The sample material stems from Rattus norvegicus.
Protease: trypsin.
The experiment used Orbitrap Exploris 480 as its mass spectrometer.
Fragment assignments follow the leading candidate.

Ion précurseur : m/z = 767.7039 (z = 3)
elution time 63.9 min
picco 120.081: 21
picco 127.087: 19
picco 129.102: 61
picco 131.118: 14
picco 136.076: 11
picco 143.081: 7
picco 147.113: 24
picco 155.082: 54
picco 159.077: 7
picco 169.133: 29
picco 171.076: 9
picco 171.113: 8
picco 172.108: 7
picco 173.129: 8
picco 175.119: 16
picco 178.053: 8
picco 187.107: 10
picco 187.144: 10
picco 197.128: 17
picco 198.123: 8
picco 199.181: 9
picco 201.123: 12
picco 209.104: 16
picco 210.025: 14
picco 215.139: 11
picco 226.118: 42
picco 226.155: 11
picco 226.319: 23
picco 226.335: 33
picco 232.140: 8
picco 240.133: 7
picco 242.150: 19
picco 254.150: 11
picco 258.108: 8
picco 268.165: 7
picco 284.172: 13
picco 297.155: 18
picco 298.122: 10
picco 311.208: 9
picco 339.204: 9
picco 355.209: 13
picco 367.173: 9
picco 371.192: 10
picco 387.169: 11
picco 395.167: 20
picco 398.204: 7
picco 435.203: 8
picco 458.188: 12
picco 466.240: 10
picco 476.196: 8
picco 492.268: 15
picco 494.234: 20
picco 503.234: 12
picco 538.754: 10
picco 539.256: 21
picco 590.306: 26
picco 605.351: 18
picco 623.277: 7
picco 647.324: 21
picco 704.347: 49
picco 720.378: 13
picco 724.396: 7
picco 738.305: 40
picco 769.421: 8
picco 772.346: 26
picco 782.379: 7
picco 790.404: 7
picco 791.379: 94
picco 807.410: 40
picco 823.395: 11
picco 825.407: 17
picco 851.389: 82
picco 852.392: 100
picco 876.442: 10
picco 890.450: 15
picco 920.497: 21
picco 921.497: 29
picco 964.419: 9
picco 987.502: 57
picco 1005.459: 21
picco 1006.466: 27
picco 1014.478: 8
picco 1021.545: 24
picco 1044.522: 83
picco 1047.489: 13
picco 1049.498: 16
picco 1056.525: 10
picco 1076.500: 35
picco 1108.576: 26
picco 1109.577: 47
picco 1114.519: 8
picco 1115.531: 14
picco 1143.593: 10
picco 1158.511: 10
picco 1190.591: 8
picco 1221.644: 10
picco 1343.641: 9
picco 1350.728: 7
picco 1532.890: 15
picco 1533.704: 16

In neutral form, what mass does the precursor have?
Computed: 2300.090 Da. Method: (m/z − 1.00728) × 3.

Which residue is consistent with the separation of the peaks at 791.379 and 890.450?
Gap: 99.071 | Match: valine (V) | Residue mass: 99.068

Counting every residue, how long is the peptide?
25 residues in total.

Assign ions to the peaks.
F immonium at 120.081; b2 at 159.077; y1 at 175.119; y2 at 232.140; int(VGP) at 254.150; int(PQA) at 297.155; int(APMS) at 387.169; int(TPQA) at 398.204; b5-H2O at 458.188; b5 at 476.196; y6 at 590.306; y7 at 647.324; y8 at 704.347; b8 at 772.346; y9 at 791.379; b9-H2O at 851.389; y10 at 890.450; y11 at 987.502; y12 at 1044.522; y13 at 1143.593; b12 at 1158.511

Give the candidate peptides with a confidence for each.
TGSETPQAPMSAVGPVSGGPGGFGR [0.99]
Probable second peptide in the scan: AADHVEDLPGALSTLSDLHAHK, 3+, precursor 766.39. Ions: b2 at 143.081; y1 at 147.113; b3 at 258.108; y2 at 284.172; y3 at 355.209; b4 at 395.167; y4 at 492.268; b5 at 494.234; y5 at 605.351; b6 at 623.277; y6 at 720.378; b7 at 738.305; y7 at 807.410; y8 at 920.497; b10 at 1005.459; y9 at 1021.545; b11 at 1076.500; y10 at 1108.576